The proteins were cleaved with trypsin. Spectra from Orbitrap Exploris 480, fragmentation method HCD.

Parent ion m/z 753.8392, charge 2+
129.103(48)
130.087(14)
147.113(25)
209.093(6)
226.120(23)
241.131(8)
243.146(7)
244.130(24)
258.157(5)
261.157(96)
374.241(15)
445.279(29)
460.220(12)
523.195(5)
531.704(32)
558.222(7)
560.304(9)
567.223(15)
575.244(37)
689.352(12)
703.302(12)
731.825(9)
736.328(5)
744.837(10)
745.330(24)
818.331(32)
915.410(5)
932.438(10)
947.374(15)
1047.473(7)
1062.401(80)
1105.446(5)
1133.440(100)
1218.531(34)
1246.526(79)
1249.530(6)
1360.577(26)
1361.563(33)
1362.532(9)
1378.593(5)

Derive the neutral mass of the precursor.
A neutral mass of 1505.664 Da follows from (m/z − 1.00728) × 2.

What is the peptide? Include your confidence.
TRSDDQDEDAINK
Estimated confidence: 99%

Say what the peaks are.
1133.440 -> b10, 261.157 -> y2, 1062.401 -> b9, 1246.526 -> b11, 129.103 -> y1-H2O, 575.244 -> b5, 1218.531 -> a11, 531.704 -> b9++, 818.331 -> b7, 445.279 -> y4, 1360.577 -> b12, 147.113 -> y1, 745.330 -> precursor-NH3++, 244.130 -> y2-NH3, 374.241 -> y3, 567.223 -> b10++, 947.374 -> b8, 130.087 -> y1-NH3, 460.220 -> b4, 703.302 -> b6, 689.352 -> y6, 932.438 -> y8, 744.837 -> precursor-H2O++, 560.304 -> y5, 241.131 -> b2-NH3, 243.146 -> y2-H2O, 558.222 -> b5-NH3, 1047.473 -> y9, 1249.530 -> y11, 1105.446 -> a10, 523.195 -> b9-NH3++, 915.410 -> y8-NH3, 258.157 -> b2

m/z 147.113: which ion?
The peak at m/z 147.113 is assigned to y1, which represents the last residue (K), charge 1+.

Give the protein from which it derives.
Adenylate kinase (adk, A0A4P6I2T3, Solidesulfovibrio carbinolicus), residues 160 to 172.

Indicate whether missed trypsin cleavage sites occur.
Missed after R2; count 1.

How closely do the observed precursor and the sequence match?
Theory gives m/z 753.8370; the error is then +3.0 ppm.